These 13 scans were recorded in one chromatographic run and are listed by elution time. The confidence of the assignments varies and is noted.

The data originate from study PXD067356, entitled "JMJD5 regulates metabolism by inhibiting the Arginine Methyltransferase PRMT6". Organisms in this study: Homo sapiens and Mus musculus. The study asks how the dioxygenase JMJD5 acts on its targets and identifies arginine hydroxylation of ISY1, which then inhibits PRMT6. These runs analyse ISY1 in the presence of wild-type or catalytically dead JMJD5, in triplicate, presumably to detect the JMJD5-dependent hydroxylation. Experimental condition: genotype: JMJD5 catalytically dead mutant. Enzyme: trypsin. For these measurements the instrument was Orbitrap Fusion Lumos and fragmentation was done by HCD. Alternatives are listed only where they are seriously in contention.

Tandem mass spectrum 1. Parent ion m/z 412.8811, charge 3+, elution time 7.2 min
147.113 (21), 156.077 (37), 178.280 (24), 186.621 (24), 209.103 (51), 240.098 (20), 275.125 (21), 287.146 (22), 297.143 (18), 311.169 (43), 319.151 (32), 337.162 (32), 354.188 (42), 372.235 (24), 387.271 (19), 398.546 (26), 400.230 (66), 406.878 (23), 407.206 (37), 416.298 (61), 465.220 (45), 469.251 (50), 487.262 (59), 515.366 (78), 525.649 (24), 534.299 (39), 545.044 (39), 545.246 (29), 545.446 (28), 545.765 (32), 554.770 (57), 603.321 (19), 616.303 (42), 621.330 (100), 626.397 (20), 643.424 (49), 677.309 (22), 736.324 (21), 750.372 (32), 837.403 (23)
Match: (carb)-RSISESSRSGK
Match probability: 0.85
Also possible: something unlisted 0.15
Theoretical neutral mass: 1235.6218 Da
Precursor error: -0.3 ppm
Stretches of unproven order: R1-S2, S7-G10
Peaks accounted for: y1+ 147.113, b2+ 287.146, y6++ 311.169, a3+ 372.235, b3+ 400.230, precursor-H2O+++ 406.878, precursor-NH3+++ 407.206, b8-NH3++ 465.220, b4-H2O+ 469.251, b4+ 487.262, y5+ 534.299, b10++ 545.765, y6-H2O+ 603.321, b5+ 616.303, y6+ 621.330, y7+ 750.372, y8+ 837.403

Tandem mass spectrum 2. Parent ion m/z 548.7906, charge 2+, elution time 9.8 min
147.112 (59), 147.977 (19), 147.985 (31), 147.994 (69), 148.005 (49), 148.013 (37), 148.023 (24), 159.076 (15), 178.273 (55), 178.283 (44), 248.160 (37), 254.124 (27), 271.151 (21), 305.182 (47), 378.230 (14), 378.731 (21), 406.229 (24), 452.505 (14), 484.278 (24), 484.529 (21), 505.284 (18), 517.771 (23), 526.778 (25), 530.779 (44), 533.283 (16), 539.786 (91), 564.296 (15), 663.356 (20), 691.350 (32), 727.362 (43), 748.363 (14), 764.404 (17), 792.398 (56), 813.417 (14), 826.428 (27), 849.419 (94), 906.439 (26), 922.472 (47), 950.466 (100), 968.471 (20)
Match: GGRVYGTTGTK
Match probability: 0.99
Theoretical neutral mass: 1095.5673 Da
Precursor error: -0.6 ppm
Protein match: Pre-mRNA 3'-end-processing factor FIP1 (FIP1L1, Q6UN15)
Stretches of unproven order: G1-R3, G6-T7
Peaks accounted for: y1+ 147.112, internal GT 159.076, y2+ 248.160, b3-NH3+ 254.124, b3+ 271.151, y3+ 305.182, y4+ 406.229, a5+ 505.284, b5+ 533.283, precursor-H2O++ 539.786, y6+ 564.296, a7+ 663.356, b7+ 691.350, y7+ 727.362, a8+ 764.404, b8+ 792.398, y8+ 826.428, b9+ 849.419, a10+ 922.472, b10+ 950.466

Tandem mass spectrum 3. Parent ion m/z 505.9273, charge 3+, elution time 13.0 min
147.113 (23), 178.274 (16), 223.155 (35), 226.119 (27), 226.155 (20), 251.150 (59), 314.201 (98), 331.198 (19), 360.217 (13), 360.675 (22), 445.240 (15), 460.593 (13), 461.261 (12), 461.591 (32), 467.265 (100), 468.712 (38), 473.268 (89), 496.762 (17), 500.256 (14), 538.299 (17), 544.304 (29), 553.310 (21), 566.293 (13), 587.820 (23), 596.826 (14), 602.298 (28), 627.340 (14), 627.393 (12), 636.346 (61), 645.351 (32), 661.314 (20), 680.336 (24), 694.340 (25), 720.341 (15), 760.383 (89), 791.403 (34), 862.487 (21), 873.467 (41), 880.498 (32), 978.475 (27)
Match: KPSPQPSS(ph)PRQVK
Match probability: 0.95
Theoretical neutral mass: 1514.7606 Da
Precursor error: -0.4 ppm
Protein match: Cyclin-K (CCNK, O75909)
Stretches of unproven order: P4-Q5, P6-S8, P9-V12
Peaks accounted for: y1+ 147.113, internal PQ 226.119, b2+ 226.155, y5++ 314.201, precursor-H3PO4+++ 473.268, precursor-NH3+++ 500.256, b5+ 538.299, y10-H3PO4++ 553.310, y11-H3PO4++ 596.826, y10++ 602.298, y5+ 627.393, b12-H3PO4++ 636.346, y12-H3PO4++ 645.351, y12++ 694.340, b8-H3PO4+ 791.403, y8-H3PO4+ 880.498, y8+ 978.475

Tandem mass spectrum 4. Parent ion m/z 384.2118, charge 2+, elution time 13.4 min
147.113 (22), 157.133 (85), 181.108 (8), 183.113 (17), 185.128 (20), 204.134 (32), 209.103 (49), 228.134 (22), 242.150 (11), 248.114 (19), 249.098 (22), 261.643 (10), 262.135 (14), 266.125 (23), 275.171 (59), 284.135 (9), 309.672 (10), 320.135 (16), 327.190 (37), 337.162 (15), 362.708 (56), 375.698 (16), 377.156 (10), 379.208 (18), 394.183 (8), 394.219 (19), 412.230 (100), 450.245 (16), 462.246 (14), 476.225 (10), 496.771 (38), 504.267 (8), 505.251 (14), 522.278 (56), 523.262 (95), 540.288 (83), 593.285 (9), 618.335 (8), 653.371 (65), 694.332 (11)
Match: (carb)-ALQHAGK
Match probability: 0.85
Also possible: something unlisted 0.15
Theoretical neutral mass: 766.4086 Da
Precursor error: +0.6 ppm
Stretches of unproven order: none
Peaks accounted for: y1+ 147.113, internal HA-CO 181.108, y2+ 204.134, internal HA 209.103, b2+ 228.134, internal LQ 242.150, y5-NH3++ 262.135, internal QH 266.125, y3+ 275.171, y6++ 327.190, internal QHA 337.162, precursor-NH3++ 375.698, internal LQH 379.208, internal QHAG 394.183, y4-H2O+ 394.219, y4+ 412.230, internal LQHA 450.245, b4-NH3+ 476.225, y5-NH3+ 523.262, y5+ 540.288, y6+ 653.371

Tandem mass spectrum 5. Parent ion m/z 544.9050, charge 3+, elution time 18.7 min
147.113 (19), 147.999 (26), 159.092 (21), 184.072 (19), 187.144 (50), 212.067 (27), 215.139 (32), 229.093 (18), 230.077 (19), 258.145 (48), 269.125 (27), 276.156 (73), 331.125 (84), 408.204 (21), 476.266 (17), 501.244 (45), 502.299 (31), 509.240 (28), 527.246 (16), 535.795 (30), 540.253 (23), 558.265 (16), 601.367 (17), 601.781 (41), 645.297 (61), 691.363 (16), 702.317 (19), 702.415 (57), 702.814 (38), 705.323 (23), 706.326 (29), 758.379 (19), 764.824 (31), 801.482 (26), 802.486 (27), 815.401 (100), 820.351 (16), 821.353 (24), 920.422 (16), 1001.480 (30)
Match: NNN(deam)SSNWGGGRPDEK
Match probability: 0.90
Also possible: NN(deam)NSSNWGGGRPDEK 0.05; N(deam)NNSSNWGGGRPDEK 0.05
Theoretical neutral mass: 1631.6924 Da
Precursor error: +0.5 ppm
Protein match: Trinucleotide repeat-containing gene 6B protein (TNRC6B, Q9UPQ9)
Stretches of unproven order: G9-D13
Peaks accounted for (top candidate): y1+ 147.113, W immonium 159.092, b2-NH3+ 212.067, b2+ 229.093, internal NN(deam) 230.077, y2-H2O+ 258.145, y2+ 276.156, y8++ 408.204, y9++ 501.244, y10++ 558.265, y11++ 601.781, y12++ 645.297, y13++ 702.814, y7+ 758.379, y8+ 815.401, y9+ 1001.480

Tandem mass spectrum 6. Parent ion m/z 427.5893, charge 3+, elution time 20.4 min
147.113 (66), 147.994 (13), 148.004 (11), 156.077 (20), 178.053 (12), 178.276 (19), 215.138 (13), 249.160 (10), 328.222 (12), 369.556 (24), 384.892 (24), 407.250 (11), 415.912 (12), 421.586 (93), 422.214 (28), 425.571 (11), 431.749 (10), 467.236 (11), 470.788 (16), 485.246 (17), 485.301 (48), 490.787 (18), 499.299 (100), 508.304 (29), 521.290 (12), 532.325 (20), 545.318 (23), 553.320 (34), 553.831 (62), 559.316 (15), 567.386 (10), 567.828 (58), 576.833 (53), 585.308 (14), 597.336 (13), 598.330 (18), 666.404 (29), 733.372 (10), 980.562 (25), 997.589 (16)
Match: (carb)-RRTIILGSGHK
Match probability: 0.30
Also possible: something unlisted 0.70
Peaks accounted for: y1+ 147.113, internal TI 215.138, a2+ 328.222, precursor-H2O+++ 421.586, y5-H2O+ 467.236, b8++ 470.788, y5+ 485.246, b9-NH3++ 490.787, b9++ 499.299, y10-H2O++ 532.325, b4-NH3+ 553.320, b10-NH3++ 559.316, b10++ 567.828, y6+ 598.330, b5-NH3+ 666.404, b9-NH3+ 980.562, b9+ 997.589

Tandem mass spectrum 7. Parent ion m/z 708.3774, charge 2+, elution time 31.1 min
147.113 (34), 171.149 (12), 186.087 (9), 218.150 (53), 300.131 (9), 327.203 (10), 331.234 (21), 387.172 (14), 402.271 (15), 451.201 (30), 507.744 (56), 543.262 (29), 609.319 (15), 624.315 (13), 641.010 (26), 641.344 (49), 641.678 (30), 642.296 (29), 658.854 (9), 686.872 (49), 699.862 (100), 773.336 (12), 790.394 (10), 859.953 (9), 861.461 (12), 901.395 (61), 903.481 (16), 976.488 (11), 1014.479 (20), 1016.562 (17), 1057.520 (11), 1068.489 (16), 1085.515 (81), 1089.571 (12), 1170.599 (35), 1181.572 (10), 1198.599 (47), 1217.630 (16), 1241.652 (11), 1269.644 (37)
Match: unassigned

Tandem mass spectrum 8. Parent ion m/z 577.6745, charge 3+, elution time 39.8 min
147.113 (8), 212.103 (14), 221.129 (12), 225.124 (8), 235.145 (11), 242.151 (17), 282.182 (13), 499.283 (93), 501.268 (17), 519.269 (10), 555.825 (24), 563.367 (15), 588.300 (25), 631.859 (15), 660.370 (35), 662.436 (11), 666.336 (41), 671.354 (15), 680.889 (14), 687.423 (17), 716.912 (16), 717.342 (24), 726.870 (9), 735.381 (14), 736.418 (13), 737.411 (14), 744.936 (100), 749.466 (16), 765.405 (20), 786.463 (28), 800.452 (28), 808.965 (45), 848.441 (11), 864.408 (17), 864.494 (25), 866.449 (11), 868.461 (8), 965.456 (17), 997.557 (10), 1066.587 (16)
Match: LQDNLRQLSVLFRK picked at isotope +1
Match probability: 0.99
Theoretical neutral mass: 1728.9999 Da
Protein match: Mediator of RNA polymerase II transcription subunit 30 (MED30, Q96HR3)
Stretches of unproven order: N4-Q7, L11-R13
Peaks accounted for: y1+ 147.113, b2-NH3+ 225.124, b2+ 242.151, y4+ 563.367, b11-H2O++ 631.859, y5+ 662.436, y11++ 687.423, y12-NH3++ 736.418, y12++ 744.936, y6+ 749.466, y13-NH3++ 800.452, y13++ 808.965, b7+ 868.461

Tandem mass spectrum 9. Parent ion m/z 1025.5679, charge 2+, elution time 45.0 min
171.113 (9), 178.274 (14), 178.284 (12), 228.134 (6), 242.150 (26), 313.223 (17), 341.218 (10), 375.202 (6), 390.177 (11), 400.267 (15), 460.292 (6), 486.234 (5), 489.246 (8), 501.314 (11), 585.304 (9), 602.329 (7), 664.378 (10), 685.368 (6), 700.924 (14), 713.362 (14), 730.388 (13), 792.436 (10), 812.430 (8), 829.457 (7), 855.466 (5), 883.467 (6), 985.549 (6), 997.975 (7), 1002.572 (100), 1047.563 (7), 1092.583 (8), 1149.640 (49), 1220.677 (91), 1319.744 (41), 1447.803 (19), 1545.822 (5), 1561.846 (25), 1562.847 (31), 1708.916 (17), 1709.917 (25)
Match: LGAVFNQVAFPLQYTPRK picked at isotope +1
Match probability: 0.99
Theoretical neutral mass: 2048.1207 Da
Stretches of unproven order: L1-G2, P11-L12, P16-K18
Peaks accounted for: b2+ 171.113, internal QV 228.134, b3+ 242.150, a4+ 313.223, b4+ 341.218, internal GAVF 375.202, internal FNQ 390.177, y3+ 400.267, internal VFNQ 489.246, y4+ 501.314, b6-NH3+ 585.304, b6+ 602.329, y5+ 664.378, b7-NH3+ 713.362, b7+ 730.388, y6+ 792.436, b8-NH3+ 812.430, b8+ 829.457, b9-NH3+ 883.467, y8-NH3+ 985.549, y8+ 1002.572, b10+ 1047.563, y9+ 1149.640, y10+ 1220.677, y11+ 1319.744, y12+ 1447.803, y13+ 1561.846, y13+ isotope 1562.847, y14+ 1708.916, y14+ isotope 1709.917

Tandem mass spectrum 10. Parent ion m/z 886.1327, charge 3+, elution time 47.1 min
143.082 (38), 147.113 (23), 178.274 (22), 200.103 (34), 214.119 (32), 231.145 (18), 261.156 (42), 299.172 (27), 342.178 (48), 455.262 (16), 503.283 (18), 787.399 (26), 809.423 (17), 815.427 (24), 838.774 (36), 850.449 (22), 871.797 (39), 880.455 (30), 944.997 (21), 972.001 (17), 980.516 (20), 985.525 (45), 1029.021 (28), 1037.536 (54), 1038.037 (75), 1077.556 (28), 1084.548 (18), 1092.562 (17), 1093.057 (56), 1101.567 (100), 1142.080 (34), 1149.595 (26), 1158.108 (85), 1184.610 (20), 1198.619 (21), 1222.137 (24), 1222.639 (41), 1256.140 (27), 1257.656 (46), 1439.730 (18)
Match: (carb)-VAQIQNAGLGEFRIRDLNDEINK
Match probability: 0.85
Also possible: something unlisted 0.15
Theoretical neutral mass: 2655.3729 Da
Precursor error: +1.3 ppm
Stretches of unproven order: G8-D19
Peaks accounted for: b1+ 143.082, y1+ 147.113, internal AQ 200.103, b2+ 214.119, y2+ 261.156, internal AGLG 299.172, b3+ 342.178, b4+ 455.262, y4+ 503.283, y22+++ 838.774, precursor-NH3+++ 880.455, y16++ 944.997, y17-NH3++ 972.001, y17++ 980.516, y18-NH3++ 1029.021, y18++ 1037.536, y18++ isotope 1038.037, b19++ 1077.556, y19-H2O++ 1092.562, y19-NH3++ 1093.057, y19++ 1101.567, b20++ 1142.080, y20-NH3++ 1149.595, y20++ 1158.108, b21++ 1198.619, y21++ 1222.137, y21++ isotope 1222.639, y22++ 1257.656

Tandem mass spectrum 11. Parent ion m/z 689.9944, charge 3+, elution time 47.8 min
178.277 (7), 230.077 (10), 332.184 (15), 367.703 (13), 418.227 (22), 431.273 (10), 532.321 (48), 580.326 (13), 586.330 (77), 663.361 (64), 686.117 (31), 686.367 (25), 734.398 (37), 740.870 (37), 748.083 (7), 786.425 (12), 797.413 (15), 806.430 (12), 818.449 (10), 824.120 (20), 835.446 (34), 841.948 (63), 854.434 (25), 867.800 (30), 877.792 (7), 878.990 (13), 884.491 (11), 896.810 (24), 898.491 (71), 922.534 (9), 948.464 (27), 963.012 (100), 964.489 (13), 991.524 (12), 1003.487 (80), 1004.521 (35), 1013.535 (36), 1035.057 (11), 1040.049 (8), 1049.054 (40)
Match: (carb)-EGMNIVEAMERFGSRNGK
Match probability: 0.40
Also possible: something unlisted 0.60
Peaks accounted for: b2+ 230.077, y13++ 740.870, y14++ 797.413, y15++ 854.434, y17++ 948.464

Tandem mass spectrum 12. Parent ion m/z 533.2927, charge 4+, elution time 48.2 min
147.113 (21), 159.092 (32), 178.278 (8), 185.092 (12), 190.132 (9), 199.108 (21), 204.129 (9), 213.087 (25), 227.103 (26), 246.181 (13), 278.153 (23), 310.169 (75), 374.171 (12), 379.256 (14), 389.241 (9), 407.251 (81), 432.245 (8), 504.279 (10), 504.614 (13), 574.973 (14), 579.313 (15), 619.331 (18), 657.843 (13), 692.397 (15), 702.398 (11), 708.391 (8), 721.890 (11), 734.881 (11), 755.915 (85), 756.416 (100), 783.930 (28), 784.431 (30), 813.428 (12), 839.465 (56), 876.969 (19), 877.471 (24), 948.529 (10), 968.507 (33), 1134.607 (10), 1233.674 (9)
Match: RLHPDPFLRSLAYWVMK picked at isotope +1
Match probability: 0.99
Theoretical neutral mass: 2128.1404 Da
Protein match: DmX-like protein 2 (DMXL2, Q8TDJ6)
Stretches of unproven order: R1-H3, P6-A12
Peaks accounted for: y1+ 147.113, W immonium 159.092, internal PD-CO 185.092, b3++ 204.129, internal PD 213.087, y2+ 278.153, b5++ 310.169, a3+ 379.256, b3-H2O+ 389.241, b3+ 407.251, y12+++ 504.279, y12+++ isotope 504.614, y14+++ 574.973, b5+ 619.331, b12++ 702.398, y12++ 755.915, y12++ isotope 756.416, b13++ 783.930, b13++ isotope 784.431, y13++ 813.428, b14++ 876.969, b14++ isotope 877.471

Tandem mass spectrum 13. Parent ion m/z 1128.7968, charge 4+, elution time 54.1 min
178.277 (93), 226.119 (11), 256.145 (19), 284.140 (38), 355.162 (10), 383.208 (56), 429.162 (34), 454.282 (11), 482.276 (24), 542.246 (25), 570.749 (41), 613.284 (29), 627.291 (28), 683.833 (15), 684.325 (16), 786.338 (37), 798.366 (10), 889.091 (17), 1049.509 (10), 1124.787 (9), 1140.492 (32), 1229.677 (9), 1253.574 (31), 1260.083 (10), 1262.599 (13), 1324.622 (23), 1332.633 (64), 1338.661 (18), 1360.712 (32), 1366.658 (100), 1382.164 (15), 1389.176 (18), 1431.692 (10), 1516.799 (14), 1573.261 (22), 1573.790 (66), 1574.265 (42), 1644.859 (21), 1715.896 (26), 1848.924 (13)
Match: DNDGRLDPQELLPWVVPNNQGIAQEEALHLIDEMDLNGDK picked at isotope +1
Match probability: 0.40
Also possible: something unlisted 0.60
Peaks accounted for: internal PQE 355.162, internal PWV 383.208, internal PWVV 482.276, b10++ 570.749, b11++ 627.291, b12++ 683.833, b7+ 786.338, b10+ 1140.492, b11+ 1253.574, y11+ 1262.599, y24++ 1332.633, a12+ 1338.661, b12+ 1366.658, y25++ 1382.164, y26++ 1431.692, y28++ 1573.261